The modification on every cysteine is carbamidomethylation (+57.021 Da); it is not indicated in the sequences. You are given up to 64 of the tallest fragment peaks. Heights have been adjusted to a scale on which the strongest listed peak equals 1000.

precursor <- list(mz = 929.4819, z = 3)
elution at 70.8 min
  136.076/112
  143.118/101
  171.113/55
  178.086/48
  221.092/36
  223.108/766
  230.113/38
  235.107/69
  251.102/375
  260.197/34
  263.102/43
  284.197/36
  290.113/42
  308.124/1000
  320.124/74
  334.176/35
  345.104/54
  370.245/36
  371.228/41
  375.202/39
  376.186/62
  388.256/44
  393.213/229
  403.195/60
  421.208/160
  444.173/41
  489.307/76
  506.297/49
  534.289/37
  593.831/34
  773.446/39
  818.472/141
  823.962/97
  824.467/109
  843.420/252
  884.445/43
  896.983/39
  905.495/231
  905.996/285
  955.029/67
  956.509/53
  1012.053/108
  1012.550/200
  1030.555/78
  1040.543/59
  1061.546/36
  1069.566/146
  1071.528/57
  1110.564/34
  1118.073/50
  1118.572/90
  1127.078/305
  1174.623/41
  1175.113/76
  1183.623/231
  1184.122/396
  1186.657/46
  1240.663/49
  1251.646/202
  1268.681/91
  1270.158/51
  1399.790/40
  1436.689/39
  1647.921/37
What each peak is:
136.076	imm(Y)
143.118	GL-CO internal
171.113	GL internal
221.092	YG internal
223.108	a2
230.113	TQ internal
251.102	b2
260.197	y2
284.197	GLL internal
290.113	b3-H2O
308.124	b3
334.176	YGL internal
345.104	DDN internal
370.245	y3-H2O
371.228	y3-NH3
388.256	y3
393.213	a4
403.195	b4-H2O
421.208	b4
444.173	DDNV internal
489.307	y4
506.297	a5
534.289	b5
593.831	y10++
773.446	y13++
818.472	y7
823.962	y14++
824.467	y14++ 13C
896.983	y15-NH3++
905.495	y15++
905.996	y15++ 13C
955.029	y16++
1012.053	y17++
1012.550	y9-H2O
1030.555	y9
1069.566	y18++
1118.073	y19-H2O++
1118.572	y19-NH3++
1127.078	y19++
1174.623	y20-H2O++
1175.113	y20-NH3++
1183.623	y20++
1184.122	y20++ 13C
1186.657	y10
1268.681	y22++
Sequence: SYGLLDDNVYTFLVRPDSNKTQIK
Certainty: very high
Mods: none
Error: -1.7 ppm
Share of listed intensity explained: 83%
Backbone bonds with an ion: 16 of 23
Observed mass: 2785.424 Da
Stretches of unproven order: S1-Y2, F12-V14, P16-D17, S18-K20, I23-K24

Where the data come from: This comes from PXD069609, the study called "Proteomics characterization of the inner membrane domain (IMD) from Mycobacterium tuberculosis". This one is from Mycobacterium tuberculosis TBR27. Sample details: material: inner membrane domain fraction; medium: Middlebrook 7H9 with OADC. Proteolytic enzyme: trypsin. The instrument used was Q Exactive.